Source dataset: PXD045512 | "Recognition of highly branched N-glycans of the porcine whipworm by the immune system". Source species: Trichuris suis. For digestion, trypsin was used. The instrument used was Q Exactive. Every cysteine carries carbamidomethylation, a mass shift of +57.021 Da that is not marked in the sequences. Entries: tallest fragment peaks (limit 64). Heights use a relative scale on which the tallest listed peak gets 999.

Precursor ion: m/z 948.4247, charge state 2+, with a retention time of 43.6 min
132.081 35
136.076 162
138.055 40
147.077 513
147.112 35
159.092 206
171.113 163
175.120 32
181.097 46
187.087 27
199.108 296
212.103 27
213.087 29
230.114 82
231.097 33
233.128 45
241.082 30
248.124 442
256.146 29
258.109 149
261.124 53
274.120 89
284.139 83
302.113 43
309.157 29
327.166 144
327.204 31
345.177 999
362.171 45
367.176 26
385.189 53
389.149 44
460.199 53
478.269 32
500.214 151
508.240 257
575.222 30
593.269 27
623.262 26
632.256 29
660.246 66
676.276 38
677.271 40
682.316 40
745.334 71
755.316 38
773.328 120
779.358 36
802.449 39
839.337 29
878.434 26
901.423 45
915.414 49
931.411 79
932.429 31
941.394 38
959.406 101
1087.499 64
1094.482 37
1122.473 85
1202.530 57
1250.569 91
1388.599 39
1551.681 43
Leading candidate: DWKPWTDCLWYPTQ [very likely]
Calculated mass: 1894.8349 Da
Mass error: -0.0 ppm
Bonds covered: 6 of 13
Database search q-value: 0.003
Neutral mass: 1894.835 Da
Cleavage: one end was not made by the enzyme
Stretches of unproven order: D1-W2, K3-L9
Fragment annotation: 136.08: Y immonium; 147.08: y1; 159.09: W immonium; 171.11: internal PT-CO; 181.10: internal PT-H2O; 199.11: internal PT; 230.11: y2-H2O; 231.10: y2-NH3; 233.13: internal YP-CO; 248.12: y2; 256.15: internal PW-CO; 261.12: internal YP; 274.12: a2; 284.14: internal PW; 302.11: b2; 327.17: y3-H2O; 345.18: y3; 362.17: internal YPT; 367.18: internal PWT-H2O; 385.19: internal PWT; 389.15: internal DCL; 460.20: internal CLW; 500.21: internal PWTD; 508.24: y4; 623.26: internal CLWY; 660.25: internal PWTDC; 773.33: internal PWTDCL; 1202.53: b9; 1388.60: b10; 1551.68: b11